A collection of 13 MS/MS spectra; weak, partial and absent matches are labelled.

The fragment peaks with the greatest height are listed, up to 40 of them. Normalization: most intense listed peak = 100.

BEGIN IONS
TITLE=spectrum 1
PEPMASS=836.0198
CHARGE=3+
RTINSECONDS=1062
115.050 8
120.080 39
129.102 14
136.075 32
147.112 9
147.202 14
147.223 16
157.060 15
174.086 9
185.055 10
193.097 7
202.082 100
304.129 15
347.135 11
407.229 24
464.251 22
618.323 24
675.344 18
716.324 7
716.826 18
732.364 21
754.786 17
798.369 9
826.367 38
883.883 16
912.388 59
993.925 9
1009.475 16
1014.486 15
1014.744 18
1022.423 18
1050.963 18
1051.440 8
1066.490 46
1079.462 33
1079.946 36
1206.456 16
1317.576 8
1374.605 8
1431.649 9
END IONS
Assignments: 147.11: y1 +K, 407.23: y3 +PY, 464.25: y4 +G, 618.32: y6 +PG, 675.34: y7 +G, 732.36: y8 +G, 1009.48: y11 +GGY, 1066.49: y12 +G, 1317.58: y14 +GH(cam), 1374.61: y15 +G, 1431.65: y16 +G, 716.32: y16++, 826.37: y18++ +GY, 883.88: y19++ +D, 912.39: y20++ +G, 993.93: y21++ +Y, 1022.42: y22++ +G, 1050.96: y23++ +G, 1079.46: y24++ +G, 202.08: b2 +SN, 129.10: y1-H2O, 185.06: b2-NH3, 174.09: a2, 115.05: int. GG, 120.08: imm F, 136.08: imm Y
Top hit: SNFGGGYGDGYGGGH(cam)GGGYGGPGGPYK
ID confidence: likely, 70%
Alternatives: -

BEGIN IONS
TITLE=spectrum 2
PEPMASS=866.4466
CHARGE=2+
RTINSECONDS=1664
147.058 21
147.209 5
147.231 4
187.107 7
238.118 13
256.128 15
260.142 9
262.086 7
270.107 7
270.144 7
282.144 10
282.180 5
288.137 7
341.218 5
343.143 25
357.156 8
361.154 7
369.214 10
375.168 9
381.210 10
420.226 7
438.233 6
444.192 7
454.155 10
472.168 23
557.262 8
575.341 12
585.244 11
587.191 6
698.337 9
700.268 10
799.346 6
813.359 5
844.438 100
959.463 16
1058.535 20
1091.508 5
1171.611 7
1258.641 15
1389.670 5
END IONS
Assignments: 575.34: y5, 844.44: y8 +PGD, 959.46: y9 +D, 1058.54: y10 +V, 1171.61: y11 +I, 1258.64: y12 +S, 187.11: b2 +VS, 361.15: b3 +C(pam), 343.14: b3-H2O, 260.14: int. C(pam)L-CO, 262.09: int. SC(pam), 270.11: int. DPG, 288.14: int. C(pam)L, 357.16: int. SC(pam)L-H2O, 375.17: int. SC(pam)L, 472.17: int. PGDSD
Top hit: VSC(pam)LSIVDPGDSDIIK
ID confidence: probable, 90%
Alternatives: -
Modifications: propionamide on C3
Molecular formula: C74H126N18O27S
Calculated monoisotopic mass: 1730.8761 Da
Precursor error: +1.5 ppm
Cleavages seen: 8 of 15

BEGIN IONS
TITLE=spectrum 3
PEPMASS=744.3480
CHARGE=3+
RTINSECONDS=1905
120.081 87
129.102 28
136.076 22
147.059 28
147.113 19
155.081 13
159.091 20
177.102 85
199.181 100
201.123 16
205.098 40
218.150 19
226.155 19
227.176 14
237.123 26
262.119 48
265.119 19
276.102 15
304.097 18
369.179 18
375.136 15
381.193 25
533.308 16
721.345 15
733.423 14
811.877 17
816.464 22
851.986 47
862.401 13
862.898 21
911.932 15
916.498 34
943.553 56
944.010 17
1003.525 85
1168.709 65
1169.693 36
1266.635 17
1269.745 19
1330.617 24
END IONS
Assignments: 147.11: y1 +K, 218.15: y2 +A, 1330.62: y11, 811.88: y13++ +YE, 862.40: y14++ +T, 911.93: y15++ +V, 205.10: b2 +GF, 262.12: b3 +G, 129.10: y1-H2O, 201.12: y2-NH3, 1266.64: y11-CH4SO, 721.35: y12-H2O++, 177.10: a2, 120.08: imm F, 136.08: imm Y, 862.90: y14++ isotope
Top hit: GFGFVTYESEDM(ox)VDH(cam)LLAK
ID confidence: unlikely, 10%
Alternatives: GFGFVTYESED(cam)M(ox)VDHLLAK (unlikely, 10%); GFGFVTYESEDM(ox)VD(cam)HLLAK (unlikely, 10%); GFGFVTYESE(cam)DM(ox)VDHLLAK (unlikely, 5%)
Positional isomers that this scan does not fully resolve.

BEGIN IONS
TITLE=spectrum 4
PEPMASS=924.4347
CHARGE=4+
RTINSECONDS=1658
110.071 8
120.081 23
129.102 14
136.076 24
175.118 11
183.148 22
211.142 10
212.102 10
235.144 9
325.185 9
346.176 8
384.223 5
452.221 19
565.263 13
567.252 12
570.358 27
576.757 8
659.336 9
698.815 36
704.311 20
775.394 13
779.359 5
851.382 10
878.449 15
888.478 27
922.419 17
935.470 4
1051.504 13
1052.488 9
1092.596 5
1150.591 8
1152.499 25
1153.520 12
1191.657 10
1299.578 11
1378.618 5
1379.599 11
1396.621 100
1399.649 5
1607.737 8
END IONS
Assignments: 175.12: y1 +R, 452.22: y3 +YN, 567.25: y4 +D, 704.31: y5 +H, 851.38: y6 +F, 922.42: y7 +A, 1152.50: y9 +TE, 576.76: y9++, 1299.58: y10 +F, 1396.62: y11 +P, 698.82: y11++, 565.26: b5, 775.39: b7 +PL, 888.48: b8 +I, 1378.62: y11-H2O, 1379.60: y11-NH3, 183.15: int. PL-CO, 211.14: int. PL, 212.10: int. GGP, 325.19: int. GGPI, 346.18: int. PFT, 110.07: imm H, 120.08: imm F, 136.08: imm Y
Top hit: TKYGDPLIYVTEN(deam)GFSTSGGPIPFTEAFHDYNR
ID confidence: probable, 85%
Alternatives: -
Modifications: deamidation on N13
Molecular formula: C169H240N40O54
Calculated monoisotopic mass: 3693.7264 Da
Precursor error: -4.5 ppm
Cleavages seen: 12 of 32

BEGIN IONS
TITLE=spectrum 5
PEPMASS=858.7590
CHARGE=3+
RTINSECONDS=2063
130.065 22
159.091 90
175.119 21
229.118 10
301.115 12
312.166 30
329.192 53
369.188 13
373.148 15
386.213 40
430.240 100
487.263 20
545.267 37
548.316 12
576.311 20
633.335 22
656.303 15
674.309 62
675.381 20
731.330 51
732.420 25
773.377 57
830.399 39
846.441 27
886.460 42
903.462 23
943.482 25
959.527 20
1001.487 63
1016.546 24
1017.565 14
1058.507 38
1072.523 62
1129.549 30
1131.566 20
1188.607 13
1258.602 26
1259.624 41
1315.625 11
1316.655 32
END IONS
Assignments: 175.12: y1 +R, 329.19: y3 +PG, 430.24: y4 +T, 545.27: y5 +D, 674.31: y6 +E, 773.38: y7 +V, 886.46: y8 +L, 1001.49: y9 +D, 1072.52: y10 +A, 1258.60: y11 +W, 576.31: b5, 675.38: b6 +V, 846.44: b8 +GN, 959.53: b9 +I, 1016.55: b10 +G, 1188.61: b11 +D(cam), 1316.66: b12 +Q, 312.17: y3-NH3, 656.30: y6-H2O, 548.32: a5, 229.12: int. DL, 301.12: int. D(cam)Q, 373.15: int. WAD, 159.09: imm W
Top hit: KGYNIVGNIGD(cam)QWADLVEDTPGR
ID confidence: likely, 70%
Alternatives: -

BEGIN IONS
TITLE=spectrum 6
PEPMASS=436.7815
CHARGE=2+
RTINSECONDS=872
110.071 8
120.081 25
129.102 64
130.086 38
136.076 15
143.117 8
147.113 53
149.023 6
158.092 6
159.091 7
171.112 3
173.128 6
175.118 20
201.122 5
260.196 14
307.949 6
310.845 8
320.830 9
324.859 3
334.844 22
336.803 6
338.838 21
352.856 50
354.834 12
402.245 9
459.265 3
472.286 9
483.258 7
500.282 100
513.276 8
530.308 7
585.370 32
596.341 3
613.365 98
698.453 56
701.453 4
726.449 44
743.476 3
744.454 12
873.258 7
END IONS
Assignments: 147.11: y1 +K, 260.20: y2 +L, 744.45: y7, 500.28: b5, 613.37: b6 +L, 726.45: b7 +L, 129.10: y1-H2O, 130.09: y1-NH3, 483.26: b5-NH3, 596.34: b6-NH3, 472.29: a5, 585.37: a6, 698.45: a7, 143.12: int. VA-CO, 171.11: int. VA
Top hit: KSVANLLK
ID confidence: unlikely, 35%
Alternatives: KELKNLK (unlikely, 10%)
The evidence is split between these peptides.

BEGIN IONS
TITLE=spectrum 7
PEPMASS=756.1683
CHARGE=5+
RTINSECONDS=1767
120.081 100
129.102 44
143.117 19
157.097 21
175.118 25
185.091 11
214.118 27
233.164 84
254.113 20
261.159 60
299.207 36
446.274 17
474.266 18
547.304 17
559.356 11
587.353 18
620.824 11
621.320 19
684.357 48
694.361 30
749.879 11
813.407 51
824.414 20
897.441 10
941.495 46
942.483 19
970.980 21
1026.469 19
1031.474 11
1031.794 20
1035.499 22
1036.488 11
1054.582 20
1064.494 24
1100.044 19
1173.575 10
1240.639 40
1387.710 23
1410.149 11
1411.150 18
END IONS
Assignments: 175.12: y1 +R, 547.30: y4 +QIM, 684.36: y5 +H, 813.41: y6 +E, 941.50: y7 +K, 1054.58: y8 +L, 1240.64: y10 +GE, 620.82: y10++, 1387.71: y11 +F, 694.36: y11++, 897.44: y14++ +FMQ, 970.98: y15++ +F, 1035.50: y16++ +E, 1410.15: y22++, 261.16: b2 +IF, 474.27: b5 +VGG, 587.35: b6 +I, 1031.47: b27+++, 749.88: y12-NH3++, 233.16: a2, 446.27: a5, 559.36: a6, 129.10: int. VG-CO, 157.10: int. VG, 185.09: int. PS, 214.12: int. VGG, 120.08: imm F, 621.32: y10++ isotope
Top hit: IFVGGIPSSVDDDEFKEFFMQFGELKEHQIMR selected as M+1
ID confidence: probable, 90%
Alternatives: -
Modifications: none
Molecular formula: C172H255N41O51S2
Calculated monoisotopic mass: 3774.8062 Da
Cleavages seen: 15 of 31

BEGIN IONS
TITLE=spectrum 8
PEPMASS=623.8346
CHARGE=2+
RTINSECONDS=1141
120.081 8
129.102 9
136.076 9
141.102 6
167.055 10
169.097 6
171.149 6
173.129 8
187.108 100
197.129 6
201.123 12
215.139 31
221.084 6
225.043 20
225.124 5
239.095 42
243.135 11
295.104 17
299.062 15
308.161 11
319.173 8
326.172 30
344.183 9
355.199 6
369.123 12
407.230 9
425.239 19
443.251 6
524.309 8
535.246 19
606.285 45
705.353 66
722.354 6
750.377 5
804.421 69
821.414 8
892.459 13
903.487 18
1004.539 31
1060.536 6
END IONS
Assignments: 535.25: y4, 606.29: y5 +A, 705.35: y6 +V, 804.42: y7 +V, 903.49: y8 +V, 1004.54: y9 +T, 243.14: b2 +EI, 344.18: b3 +T, 443.25: b4 +V, 225.12: b2-H2O, 326.17: b3-H2O, 425.24: b4-H2O, 524.31: b5-H2O, 215.14: a2, 173.13: int. TV-CO, 201.12: int. TV
Top hit: EITVVVASE(cam)SR
ID confidence: possible, 45%
Alternatives: -

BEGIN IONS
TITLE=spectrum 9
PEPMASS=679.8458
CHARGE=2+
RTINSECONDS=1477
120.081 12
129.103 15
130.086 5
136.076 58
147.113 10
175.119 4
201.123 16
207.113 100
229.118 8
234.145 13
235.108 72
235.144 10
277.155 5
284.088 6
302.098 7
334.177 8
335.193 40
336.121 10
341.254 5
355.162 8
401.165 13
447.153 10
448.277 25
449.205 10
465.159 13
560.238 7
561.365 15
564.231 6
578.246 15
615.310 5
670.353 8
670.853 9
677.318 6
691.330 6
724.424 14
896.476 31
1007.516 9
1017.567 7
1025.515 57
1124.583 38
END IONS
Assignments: 147.11: y1 +K, 234.15: y2 +S, 335.19: y3 +T, 448.28: y4 +I, 561.37: y5 +L, 724.42: y6 +Y, 896.48: y7 +D(cam), 1025.52: y8 +E, 1124.58: y9 +V, 235.11: b2 +AY, 334.18: b3 +V, 129.10: y1-H2O, 130.09: y1-NH3, 1007.52: y8-H2O, 207.11: a2, 201.12: int. VE-CO, 229.12: int. VE, 277.16: int. YL, 284.09: int. ED(cam)-H2O, 302.10: int. ED(cam), 336.12: int. D(cam)Y, 401.17: int. VED(cam), 447.15: int. ED(cam)Y-H2O, 449.21: int. D(cam)YL, 465.16: int. ED(cam)Y, 564.23: int. YVED(cam), 578.25: int. ED(cam)YL, 136.08: imm Y
Top hit: AYVED(cam)YLITSK
ID confidence: likely, 75%
Alternatives: -

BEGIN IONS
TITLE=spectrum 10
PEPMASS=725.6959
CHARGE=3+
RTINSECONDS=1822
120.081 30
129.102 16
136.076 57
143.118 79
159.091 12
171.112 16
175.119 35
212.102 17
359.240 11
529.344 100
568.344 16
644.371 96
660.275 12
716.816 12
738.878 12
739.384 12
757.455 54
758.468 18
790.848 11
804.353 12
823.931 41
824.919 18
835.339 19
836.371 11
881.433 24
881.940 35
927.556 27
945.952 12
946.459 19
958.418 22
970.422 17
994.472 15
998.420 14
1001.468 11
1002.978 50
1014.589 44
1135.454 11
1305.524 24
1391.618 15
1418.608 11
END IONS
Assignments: none
Top hit: unknown

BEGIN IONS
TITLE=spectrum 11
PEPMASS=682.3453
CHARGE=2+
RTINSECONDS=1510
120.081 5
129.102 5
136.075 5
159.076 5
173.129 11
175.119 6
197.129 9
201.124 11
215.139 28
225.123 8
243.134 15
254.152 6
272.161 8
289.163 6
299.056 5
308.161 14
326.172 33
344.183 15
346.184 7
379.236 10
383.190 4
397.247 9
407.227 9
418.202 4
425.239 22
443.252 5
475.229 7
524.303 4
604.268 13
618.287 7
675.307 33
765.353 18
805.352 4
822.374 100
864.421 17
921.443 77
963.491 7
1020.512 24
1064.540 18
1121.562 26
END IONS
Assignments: 175.12: y1 +R, 289.16: y2 +N, 475.23: y3 +E(cam), 604.27: y4 +E, 675.31: y5 +A, 822.37: y6 +F, 921.44: y7 +V, 1020.51: y8 +V, 1121.56: y9 +T, 243.13: b2 +EL, 344.18: b3 +T, 443.25: b4 +V, 805.35: y6-NH3, 225.12: b2-H2O, 326.17: b3-H2O, 425.24: b4-H2O, 524.30: b5-H2O, 215.14: a2, 173.13: int. TV-CO, 201.12: int. TV, 120.08: imm F
Top hit: ELTVVFAEE(cam)NR
ID confidence: possible, 60%
Alternatives: ELTVVFAE(cam)ENR (unlikely, 10%)
Positional isomers that this scan does not fully resolve.

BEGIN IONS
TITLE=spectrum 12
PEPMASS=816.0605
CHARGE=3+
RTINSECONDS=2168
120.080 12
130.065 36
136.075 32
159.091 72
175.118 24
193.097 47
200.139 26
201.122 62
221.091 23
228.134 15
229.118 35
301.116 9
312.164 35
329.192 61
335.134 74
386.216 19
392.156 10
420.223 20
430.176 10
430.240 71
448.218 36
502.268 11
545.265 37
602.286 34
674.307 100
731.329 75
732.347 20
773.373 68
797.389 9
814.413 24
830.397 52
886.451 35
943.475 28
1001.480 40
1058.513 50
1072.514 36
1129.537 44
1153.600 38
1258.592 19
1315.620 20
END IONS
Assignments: 175.12: y1 +R, 329.19: y3 +PG, 430.24: y4 +T, 602.29: y5 +D(cam), 731.33: y6 +E, 830.40: y7 +V, 943.48: y8 +L, 1058.51: y9 +D, 1129.54: y10 +A, 1315.62: y11 +W, 221.09: b2 +GY, 335.13: b3 +N, 448.22: b4 +I, 312.16: y3-NH3, 814.41: b8-NH3, 193.10: a2, 420.22: a4, 200.14: int. NI-CO, 201.12: int. DL-CO, 228.13: int. NI, 229.12: int. DL, 301.12: int. GDQ, 136.08: imm Y, 159.09: imm W
Top hit: GYNIVGNIGDQWADLVED(cam)TPGR
ID confidence: unlikely, 25%
Alternatives: GYNIVGNIGDQWAD(cam)LVEDTPGR (unlikely, 20%); GYNIVGNIGDQWADLVE(cam)DTPGR (unlikely, 20%); GYNIVGNIGD(cam)QWADLVEDTPGR (unlikely, 10%)
Positional isomers that this scan does not fully resolve.

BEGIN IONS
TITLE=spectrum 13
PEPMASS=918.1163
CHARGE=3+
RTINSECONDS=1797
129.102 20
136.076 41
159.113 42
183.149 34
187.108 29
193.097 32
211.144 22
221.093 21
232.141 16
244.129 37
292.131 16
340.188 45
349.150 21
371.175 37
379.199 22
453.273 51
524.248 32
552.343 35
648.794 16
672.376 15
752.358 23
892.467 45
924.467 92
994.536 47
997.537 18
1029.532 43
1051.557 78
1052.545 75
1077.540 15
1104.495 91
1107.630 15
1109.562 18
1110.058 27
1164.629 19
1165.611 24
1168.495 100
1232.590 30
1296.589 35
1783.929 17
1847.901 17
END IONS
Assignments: 232.14: y2 +GR, 524.25: y4 +YE, 752.36: y6 +ID, 1168.50: y10, 1296.59: y11 +K, 648.79: y11++, 924.47: y16++, 1029.53: y18++ +PI, 187.11: b2 +SV, 244.13: b3 +G, 1104.50: y10-CH4SO, 1232.59: y11-CH4SO, 1783.93: y16-CH4SO, 892.47: y16-CH4SO++, 997.54: y18-CH4SO++, 159.11: a2, 340.19: int. PIE, 349.15: int. GYQ, 371.18: int. C(cam)PI, 453.27: int. IPIE, 552.34: int. PIELV, 136.08: imm Y
Top hit: SVGYQC(cam)PIPIELVKPM(ox)GDIDYEGR
ID confidence: probable, 90%
Alternatives: -
Modifications: carbamidomethylation on C6 and oxidation on M16
Molecular formula: C121H190N30O39S2
Calculated monoisotopic mass: 2751.3248 Da
Precursor error: +0.8 ppm
Cleavages seen: 9 of 23

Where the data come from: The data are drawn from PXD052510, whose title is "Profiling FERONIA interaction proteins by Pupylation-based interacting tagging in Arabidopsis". The sample was sourced from Arabidopsis thaliana. Anti-FLAG immunoprecipitation of pupylated proteins, SDS-PAGE, in-gel trypsin digestion, C18 tip cleanup; Easy-nLC 1200 C18 42-min gradient, Orbitrap Fusion Lumos DDA, label-free quantification in Proteome Discoverer 2.2. The sample: strain: Col-0; extract: anti-FLAG immunoprecipitation of pupylated proteins. Proteolytic enzyme: trypsin. Spectra were recorded on Orbitrap Fusion Lumos using HCD fragmentation.